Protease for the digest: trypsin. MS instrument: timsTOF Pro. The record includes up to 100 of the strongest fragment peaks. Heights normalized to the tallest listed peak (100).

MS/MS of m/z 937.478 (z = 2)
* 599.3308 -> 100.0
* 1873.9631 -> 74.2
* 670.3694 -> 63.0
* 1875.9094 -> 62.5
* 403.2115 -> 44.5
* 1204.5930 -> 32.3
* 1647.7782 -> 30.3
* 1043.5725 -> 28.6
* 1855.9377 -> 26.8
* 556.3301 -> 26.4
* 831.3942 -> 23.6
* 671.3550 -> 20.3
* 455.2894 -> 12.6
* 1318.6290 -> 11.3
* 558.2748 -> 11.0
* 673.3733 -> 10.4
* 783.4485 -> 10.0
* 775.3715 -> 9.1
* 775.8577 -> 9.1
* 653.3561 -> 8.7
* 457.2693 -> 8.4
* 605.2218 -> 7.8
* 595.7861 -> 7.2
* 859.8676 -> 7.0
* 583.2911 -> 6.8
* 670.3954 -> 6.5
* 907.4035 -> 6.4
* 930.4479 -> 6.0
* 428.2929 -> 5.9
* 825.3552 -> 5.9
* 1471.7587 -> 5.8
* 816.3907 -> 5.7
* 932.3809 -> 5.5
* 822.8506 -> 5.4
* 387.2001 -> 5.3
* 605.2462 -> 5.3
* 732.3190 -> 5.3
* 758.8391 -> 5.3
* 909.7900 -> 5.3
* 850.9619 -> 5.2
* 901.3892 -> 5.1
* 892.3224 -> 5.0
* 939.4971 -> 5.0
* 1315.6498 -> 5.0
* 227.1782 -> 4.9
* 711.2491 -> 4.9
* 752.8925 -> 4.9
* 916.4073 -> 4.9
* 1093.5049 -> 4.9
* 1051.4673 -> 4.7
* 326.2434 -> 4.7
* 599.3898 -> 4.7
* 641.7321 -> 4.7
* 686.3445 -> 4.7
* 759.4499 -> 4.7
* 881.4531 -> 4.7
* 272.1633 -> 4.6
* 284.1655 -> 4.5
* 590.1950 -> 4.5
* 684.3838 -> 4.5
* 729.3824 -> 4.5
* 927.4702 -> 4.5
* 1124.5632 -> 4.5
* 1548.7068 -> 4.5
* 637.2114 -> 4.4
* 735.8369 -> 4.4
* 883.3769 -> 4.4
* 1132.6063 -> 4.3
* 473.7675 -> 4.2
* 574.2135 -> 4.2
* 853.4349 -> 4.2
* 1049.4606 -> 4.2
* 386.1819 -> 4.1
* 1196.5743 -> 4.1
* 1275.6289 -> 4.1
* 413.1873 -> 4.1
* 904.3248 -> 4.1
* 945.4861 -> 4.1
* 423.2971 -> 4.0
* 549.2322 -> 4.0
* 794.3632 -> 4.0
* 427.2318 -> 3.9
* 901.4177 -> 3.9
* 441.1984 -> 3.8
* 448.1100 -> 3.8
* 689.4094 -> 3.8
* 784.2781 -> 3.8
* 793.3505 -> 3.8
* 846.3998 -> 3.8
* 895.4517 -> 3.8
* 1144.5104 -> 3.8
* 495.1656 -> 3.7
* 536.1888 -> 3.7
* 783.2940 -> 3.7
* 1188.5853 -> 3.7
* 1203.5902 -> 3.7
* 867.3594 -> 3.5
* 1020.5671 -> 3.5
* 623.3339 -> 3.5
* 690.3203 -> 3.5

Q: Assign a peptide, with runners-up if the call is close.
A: IIVETDC(cam)PYLAPVPMR (prob. 0.99)

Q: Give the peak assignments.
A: 227.1782 (b2), 326.2434 (b3), 386.1819 (y3-NH3), 403.2115 (y3), 455.2894 (b4), 473.7675 (y8++), 556.3301 (b5), 599.3308 (y5), 653.3561 (b6-H2O), 670.3694 (y6), 671.3550 (b6), 783.4485 (y7), 831.3942 (b7), 1043.5725 (y9), 1203.5902 (y10), 1204.5930 (b10), 1275.6289 (b11), 1318.6290 (y11), 1471.7587 (b13), 1548.7068 (y13), 1647.7782 (y14), 1873.9631 (precursor)

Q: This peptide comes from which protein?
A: Mg-dependent Dnase TatD (CCNA_01898, A0A0H3C8G2), residues 202 to 217.

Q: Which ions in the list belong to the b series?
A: b2, b3, b4, b5, b6, b7, b10, b11 and b13.

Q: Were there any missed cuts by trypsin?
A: No missed sites.

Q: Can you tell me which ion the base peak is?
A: Peak at m/z 599.3308, assigned y5: the last 5 residues (PVPMR), charge 1+.